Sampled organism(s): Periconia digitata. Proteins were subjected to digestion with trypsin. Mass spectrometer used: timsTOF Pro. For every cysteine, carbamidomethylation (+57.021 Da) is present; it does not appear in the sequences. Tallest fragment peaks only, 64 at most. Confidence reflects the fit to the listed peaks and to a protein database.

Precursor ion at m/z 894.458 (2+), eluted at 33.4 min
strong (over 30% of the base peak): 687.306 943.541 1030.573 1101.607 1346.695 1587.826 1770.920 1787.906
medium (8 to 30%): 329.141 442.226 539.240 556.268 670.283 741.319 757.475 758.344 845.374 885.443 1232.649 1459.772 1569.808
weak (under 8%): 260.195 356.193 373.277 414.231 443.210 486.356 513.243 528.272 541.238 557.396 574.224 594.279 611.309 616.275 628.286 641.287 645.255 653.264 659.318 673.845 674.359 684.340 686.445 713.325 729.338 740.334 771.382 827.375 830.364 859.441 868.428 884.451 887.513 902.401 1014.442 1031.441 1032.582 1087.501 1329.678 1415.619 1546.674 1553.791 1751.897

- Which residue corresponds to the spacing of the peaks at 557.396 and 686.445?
  They sit 129.049 apart, and that matches glutamate (E) (residue mass 129.043).

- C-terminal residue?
  K, that is, lysine.

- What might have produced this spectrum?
  1. AEQINMASGEAEAILLK (firm)

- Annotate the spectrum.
  260.195 [y2]; 373.277 [y3]; 486.356 [y4]; 557.396 [y5]; 686.445 [y6]; 757.475 [y7]; 943.541 [y9]; 1030.573 [y10]; 1101.607 [y11]; 1232.649 [y12]; 1346.695 [y13]; 673.845 [y13^2]; 1459.772 [y14]; 1587.826 [y15]; 329.141 [b3]; 442.226 [b4]; 556.268 [b5]; 687.306 [b6]; 758.344 [b7]; 845.374 [b8]; 902.401 [b9]; 1031.441 [b10]; 1415.619 [b14]; 1329.678 [y13-17]; 1569.808 [y15-18]; 539.240 [b5-17]; 670.283 [b6-17]; 740.334 [b7-18]; 741.319 [b7-17]; 827.375 [b8-18]; 414.231 [a4]; 528.272 [a5]; 885.443 [precursor-18^2]; 1787.906 [precursor]; 356.193 [internal QIN]

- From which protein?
  Band 7 domain-containing protein (PDIGIT_LOCUS1029, A0A9W4XDM8), residues 277 to 293.

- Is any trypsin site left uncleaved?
  None.

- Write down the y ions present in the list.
  y2, y3, y4, y5, y6, y7, y9, y10, y11, y12, y13, y14 and y15.